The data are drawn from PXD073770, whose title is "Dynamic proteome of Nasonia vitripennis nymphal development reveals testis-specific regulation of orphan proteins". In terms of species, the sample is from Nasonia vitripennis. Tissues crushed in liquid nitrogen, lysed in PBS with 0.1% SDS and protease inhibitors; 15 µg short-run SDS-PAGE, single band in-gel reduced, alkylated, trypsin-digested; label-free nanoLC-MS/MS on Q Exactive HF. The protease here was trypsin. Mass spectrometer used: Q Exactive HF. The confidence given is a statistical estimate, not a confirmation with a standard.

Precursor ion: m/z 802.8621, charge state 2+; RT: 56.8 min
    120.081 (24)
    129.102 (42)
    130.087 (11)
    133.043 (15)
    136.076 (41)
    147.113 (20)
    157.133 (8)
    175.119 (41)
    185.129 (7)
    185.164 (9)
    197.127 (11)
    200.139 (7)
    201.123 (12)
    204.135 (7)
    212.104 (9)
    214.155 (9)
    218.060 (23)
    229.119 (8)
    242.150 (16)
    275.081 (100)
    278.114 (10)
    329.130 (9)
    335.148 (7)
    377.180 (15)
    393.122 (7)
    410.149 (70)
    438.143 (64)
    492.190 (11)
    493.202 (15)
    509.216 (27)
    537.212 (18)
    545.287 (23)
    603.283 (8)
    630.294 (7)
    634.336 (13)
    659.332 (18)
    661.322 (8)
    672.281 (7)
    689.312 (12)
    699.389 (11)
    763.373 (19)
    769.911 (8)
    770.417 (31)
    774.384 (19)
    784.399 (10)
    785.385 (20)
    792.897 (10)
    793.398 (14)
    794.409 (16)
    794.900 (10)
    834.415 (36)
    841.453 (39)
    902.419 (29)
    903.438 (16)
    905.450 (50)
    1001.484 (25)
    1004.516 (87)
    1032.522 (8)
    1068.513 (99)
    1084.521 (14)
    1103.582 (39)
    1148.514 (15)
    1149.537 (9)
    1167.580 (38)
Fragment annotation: y1 (175.119), y5 (634.336), y6 (763.373), y7 (834.415), y8 (905.450), y9 (1068.513), y10 (1167.580), b2 (218.060), b3 (275.081), b4 (438.143), b5 (537.212), y7-CH4SO (770.417), y8-CH4SO (841.453), y9-CH4SO (1004.516), y10-CH4SO (1103.582), a1 (133.043), a4 (410.149), a5 (509.216), int. GGY (278.114), int. GGYV (377.180), Y immonium (136.076)
Proposed sequence: C(cam)GGYVYAAEQM(ox)LAR, probability 0.99
Calculated monoisotopic mass: 1603.7123 Da
Cleavages seen: 9 of 13
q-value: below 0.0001